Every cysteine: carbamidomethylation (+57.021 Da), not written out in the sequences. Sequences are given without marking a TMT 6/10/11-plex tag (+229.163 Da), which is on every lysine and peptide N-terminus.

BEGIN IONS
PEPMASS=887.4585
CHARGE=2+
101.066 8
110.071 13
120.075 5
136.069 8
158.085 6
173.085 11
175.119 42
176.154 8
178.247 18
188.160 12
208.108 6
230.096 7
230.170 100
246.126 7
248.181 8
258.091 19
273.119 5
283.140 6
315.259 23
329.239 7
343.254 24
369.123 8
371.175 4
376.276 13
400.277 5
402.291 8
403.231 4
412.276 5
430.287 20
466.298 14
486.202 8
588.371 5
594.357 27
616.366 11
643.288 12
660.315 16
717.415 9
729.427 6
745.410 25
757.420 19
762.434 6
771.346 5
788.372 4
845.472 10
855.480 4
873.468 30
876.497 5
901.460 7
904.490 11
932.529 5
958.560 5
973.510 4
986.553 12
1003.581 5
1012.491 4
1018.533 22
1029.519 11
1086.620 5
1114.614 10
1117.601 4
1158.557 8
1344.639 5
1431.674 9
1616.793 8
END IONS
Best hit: LSWEQLQPCLDR
Estimated probability: 99%
Formula: C75[13C]4H125N20[15N]O23S; Precursor error: -3.3 ppm; Intensity explained: 62%; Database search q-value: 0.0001; Protein: L-fucose kinase (FCSK, Q8N0W3); Location: 528-539; Observed mass: 1772.902 Da; Order not shown by the fragments: P8-C9, L10-D11
Annotated peaks: 230.17 [cleaved tag], 175.12 [y1+], 873.47 [b5+], 745.41 [b4+], 343.25 [b1+], 315.26 [a1+], 430.29 [b2+], 258.09 [int. PC], 660.32 [y5+], 643.29 [y5-NH3+], 986.55 [b6+], 1029.52 [y8+], 616.37 [b3+], 1114.61 [b7+], 845.47 [a5+], 717.42 [a4+], 1431.67 [y11+], 402.29 [a2+], 486.20 [int. PCLD], 1158.56 [y9+], 230.10 [int. PC-CO], 901.46 [y7+], 588.37 [a3+], 412.28 [b2-H2O+], 1344.64 [y10+], 1086.62 [a7+], 273.12 [y2-NH3+], 771.35 [y6-NH3+], 958.56 [a6+], 403.23 [y3+], 371.18 [int. PCL], 788.37 [y6+], 1012.49 [y8-NH3+]

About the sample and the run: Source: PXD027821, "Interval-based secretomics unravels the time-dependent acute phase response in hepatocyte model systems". Sample from Homo sapiens. Experimental condition: material: secretome (cell culture supernatant). The digestion used trypsin. Data acquired on Q Exactive.